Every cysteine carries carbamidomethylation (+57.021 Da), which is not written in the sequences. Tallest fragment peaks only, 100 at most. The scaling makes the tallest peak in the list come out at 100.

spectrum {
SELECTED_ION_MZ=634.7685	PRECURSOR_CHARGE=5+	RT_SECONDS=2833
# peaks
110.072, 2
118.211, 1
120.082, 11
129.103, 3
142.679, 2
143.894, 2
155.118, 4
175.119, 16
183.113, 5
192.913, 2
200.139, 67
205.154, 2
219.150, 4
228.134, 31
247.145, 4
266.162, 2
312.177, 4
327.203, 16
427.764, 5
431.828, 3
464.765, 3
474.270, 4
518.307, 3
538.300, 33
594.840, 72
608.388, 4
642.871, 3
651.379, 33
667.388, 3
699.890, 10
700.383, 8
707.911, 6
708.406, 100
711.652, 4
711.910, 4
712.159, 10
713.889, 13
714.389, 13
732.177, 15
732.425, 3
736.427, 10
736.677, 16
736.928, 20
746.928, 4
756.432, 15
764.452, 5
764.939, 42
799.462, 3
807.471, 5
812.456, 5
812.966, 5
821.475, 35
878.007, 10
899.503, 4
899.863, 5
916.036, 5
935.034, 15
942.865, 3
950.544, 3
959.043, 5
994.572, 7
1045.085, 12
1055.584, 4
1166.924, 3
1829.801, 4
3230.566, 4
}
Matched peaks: y(11) 2+ = 708.406, y(9) 2+ = 594.840, a(2) = 200.139, b(14) 2+ = 764.939, b(15) 2+ = 821.475, y(10) 2+ = 651.379, y(8) 2+ = 538.300, b(2) = 228.134, b(3) = 327.203, y(1) = 175.119, b(17) 2+ = 935.034, y(12)-NH3 2+ = 756.432, y(18) 2+ = 1045.085, F immonium = 120.082, y(11)-NH3 2+ = 699.890, b(16) 2+ = 878.007, y(17) 2+ = 994.572, b(15)-NH3 2+ = 812.966, y(16) 2+ = 959.043, b(15)-H2O 2+ = 812.456, int VF = 247.145, int VF-CO = 219.150, b(4) = 474.270, y(2) = 312.177, y(7) 2+ = 464.765, y(16)-NH3 2+ = 950.544, y(10)-NH3 2+ = 642.871, b(7)-NH3 = 799.462, int HK = 266.162, H immonium = 110.072
Proposed sequence: NIVFLKTHKTASSTLLNILFRFGQKHR
Certainty: confident, 99%
Also possible: -
Modifications: none
Formula: C146H237N43O36
Mass error: +0.8 ppm
Protein: Galactosylceramide sulfotransferase (GAL3ST1, Q99999)
Species: Homo sapiens

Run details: Sample species: Homo sapiens. Protein digestion was performed with trypsin. Precursor fragmentation: HCD.